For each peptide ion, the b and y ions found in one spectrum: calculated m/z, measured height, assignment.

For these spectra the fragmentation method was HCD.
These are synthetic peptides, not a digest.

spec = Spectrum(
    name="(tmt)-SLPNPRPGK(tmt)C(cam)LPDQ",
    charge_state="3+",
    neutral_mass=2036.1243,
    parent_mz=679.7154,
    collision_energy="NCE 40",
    mzs=[147.076, 262.103, 317.202, 359.156, 430.286, 447.772, 472.240, 527.339, 572.305, 641.382, 698.882, 738.435, 783.453, 804.430, 860.972, 1046.550, 1143.603],
    intensities=[160, 160, 740, 340, 1000, 150, 30, 70, 60, 680, 100, 100, 30, 170, 60, 40, 190],
    label=["y1", "y2", "b1", "y3", "b2", "b6^2", "y4", "b3", "y8^2", "b4", "y10^2", "b5", "b10^2", "y12^2", "y13^2", "y7", "y8"]
)

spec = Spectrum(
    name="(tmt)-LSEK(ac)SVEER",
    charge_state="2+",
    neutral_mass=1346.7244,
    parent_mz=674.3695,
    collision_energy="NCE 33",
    mzs=[175.119, 304.162, 343.254, 365.221, 408.737, 430.286, 433.204, 532.273, 559.329, 619.305, 729.434, 789.410, 816.466, 915.535, 918.453, 1005.485, 1044.578, 1173.620],
    intensities=[1000, 550, 500, 50, 80, 140, 70, 50, 280, 130, 290, 240, 360, 220, 70, 450, 330, 370],
    label=["y1", "y2", "b1", "b4^2", "b5^2", "b2", "y3", "y4", "b3", "y5", "b4", "y6", "b5", "b6", "y7", "y8", "b7", "b8"]
)

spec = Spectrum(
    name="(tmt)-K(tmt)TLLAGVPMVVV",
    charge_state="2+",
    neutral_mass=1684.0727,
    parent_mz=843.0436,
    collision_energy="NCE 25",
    mzs=[217.155, 316.223, 521.855, 544.316, 571.389, 619.915, 685.436, 734.970, 784.504, 801.560, 914.644, 985.681, 1042.703, 1141.771, 1369.864, 1468.933],
    intensities=[20, 20, 40, 310, 540, 20, 400, 1000, 810, 10, 20, 30, 30, 420, 20, 20],
    label=["y2", "y3", "b6^2", "y5", "b7^2", "b8^2", "b9^2", "b10^2", "b11^2", "b3", "b4", "b5", "b6", "b7", "b9", "b10"]
)

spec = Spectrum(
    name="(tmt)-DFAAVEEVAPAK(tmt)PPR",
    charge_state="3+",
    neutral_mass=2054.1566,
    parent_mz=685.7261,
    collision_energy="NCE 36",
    mzs=[175.119, 272.172, 345.197, 369.224, 447.790, 483.308, 492.266, 532.843, 563.303, 597.364, 634.340, 733.408, 782.456, 843.977, 855.991, 862.451, 894.572, 941.030, 965.609, 991.493, 1064.678, 1090.562, 1161.599, 1193.720, 1322.763, 1421.831],
    intensities=[220, 30, 180, 260, 560, 270, 50, 190, 210, 120, 680, 600, 30, 160, 150, 450, 1000, 120, 430, 610, 110, 100, 140, 100, 50, 50],
    label=["y1", "y2", "b1", "y3", "y6^2", "y7^2", "b2", "y8^2", "b3", "y9^2", "b4", "b5", "y13^2", "b12^2", "y14^2", "b6", "y6", "b14^2", "y7", "b7", "y8", "b8", "b9", "y9", "y10", "y11"]
)

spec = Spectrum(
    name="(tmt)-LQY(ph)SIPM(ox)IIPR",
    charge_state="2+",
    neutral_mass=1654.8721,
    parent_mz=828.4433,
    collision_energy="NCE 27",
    mzs=[175.119, 272.172, 343.254, 385.256, 471.313, 498.340, 714.343, 742.428, 801.375, 855.512, 914.459, 1158.547, 1271.631, 1313.632, 1384.715],
    intensities=[90, 1000, 500, 330, 130, 150, 120, 410, 90, 30, 640, 70, 70, 60, 170],
    label=["y1", "y2", "b1", "y3", "b2", "y4", "b3", "y6", "b4", "y7", "b5", "b7", "b8", "y10", "b9"]
)

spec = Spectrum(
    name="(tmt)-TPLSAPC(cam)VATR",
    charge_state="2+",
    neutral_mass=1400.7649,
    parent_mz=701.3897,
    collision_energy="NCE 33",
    mzs=[175.119, 276.167, 331.218, 347.204, 446.272, 536.284, 541.355, 606.303, 628.387, 699.424, 703.356, 774.393, 861.425, 956.507, 974.509, 1055.576, 1071.562, 1126.613, 1227.661],
    intensities=[210, 90, 1000, 30, 20, 20, 60, 10, 90, 230, 150, 50, 100, 40, 30, 40, 600, 30, 20],
    label=["y1", "y2", "b1", "y3", "y4", "y10^2", "b3", "y5", "b4", "b5", "y6", "y7", "y8", "b7", "y9", "b8", "y10", "b9", "b10"]
)